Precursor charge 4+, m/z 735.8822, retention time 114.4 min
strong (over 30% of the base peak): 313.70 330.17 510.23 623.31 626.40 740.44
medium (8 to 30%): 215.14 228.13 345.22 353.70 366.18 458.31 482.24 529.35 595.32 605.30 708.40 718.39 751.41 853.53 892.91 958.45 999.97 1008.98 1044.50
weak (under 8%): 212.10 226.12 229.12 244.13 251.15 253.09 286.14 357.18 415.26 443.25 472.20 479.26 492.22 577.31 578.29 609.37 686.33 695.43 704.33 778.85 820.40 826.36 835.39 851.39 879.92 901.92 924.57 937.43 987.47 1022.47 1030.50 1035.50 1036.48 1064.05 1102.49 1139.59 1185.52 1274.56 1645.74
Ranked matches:
1. TIDIGADKPLDGRGDDFETALNPALGLR [99%]
Modifications: none
Calculated monoisotopic mass: 2939.4989 Da
Share of listed intensity explained: 54%
Stretches of unproven order: T1-I2, G5-D7, P9-D11, G12-D16, F17-E18, G26-R28
Matched peaks:
y6: 626.40
y7: 740.44
b3: 330.17
y6 2+: 313.70
b19-H2O 2+: 999.97
b2: 215.14
y4: 458.31
y5: 529.35
b18 2+: 958.45
y3: 345.22
b20 2+: 1044.50
y8: 853.53
b19 2+: 1008.98
internal-LN: 228.13
b16 2+: 820.40
internal-ID: 229.12
b11: 1139.59
b20-H2O 2+: 1035.50
internal-DIG: 286.14
internal-NP: 212.10
internal-DK: 244.13
internal-DIGA: 357.18
a4: 415.26
y20 2+: 1064.05
y6-NH3: 609.37
b7: 686.33
b4: 443.25
y9: 924.57

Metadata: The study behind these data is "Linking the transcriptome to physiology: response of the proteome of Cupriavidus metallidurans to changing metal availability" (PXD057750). Organism of origin: Cupriavidus metallidurans CH34. Experimental condition: medium: Tris-buffered mineral salt medium with sodium gluconate. Proteolysis was carried out with trypsin. For these measurements the instrument was Orbitrap Exploris 480 and fragmentation was done by HCD.